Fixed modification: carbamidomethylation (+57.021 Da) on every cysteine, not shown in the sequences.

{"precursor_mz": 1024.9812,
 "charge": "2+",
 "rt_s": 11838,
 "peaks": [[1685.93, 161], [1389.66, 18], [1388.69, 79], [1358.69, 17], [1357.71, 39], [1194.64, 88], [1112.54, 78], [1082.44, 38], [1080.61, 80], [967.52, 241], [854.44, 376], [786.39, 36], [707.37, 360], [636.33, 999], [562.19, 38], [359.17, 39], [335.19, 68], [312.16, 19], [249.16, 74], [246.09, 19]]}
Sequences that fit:
#1 LSESDCYNLIFAPGFSTK [good, 90%]
Modified residues: only the fixed ones | Chemical formula: C92H137N21O30S | Mass error: -4.0 ppm | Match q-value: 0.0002 | Organism: Pseudomonas putida | Stretches of unproven order: L1-C6, P13-F15, S16-K18
Explained peaks:
636.33 y6
854.44 y8
707.37 y7
967.52 y9
1194.64 y11
1080.61 y10
335.19 y3
1357.71 y12
1082.44 b9
312.16 b3-18

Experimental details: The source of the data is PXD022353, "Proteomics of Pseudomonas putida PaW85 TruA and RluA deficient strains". organism=Pseudomonas putida KT2440. Recorded for this sample: strain: PaW85 (KT2440 isogenic); material: whole cells; genotype: wild type; medium: M9 glucose + casamino acids; time: mid-log phase. Digestion of the proteins employed trypsin. Data were collected on LTQ Orbitrap XL.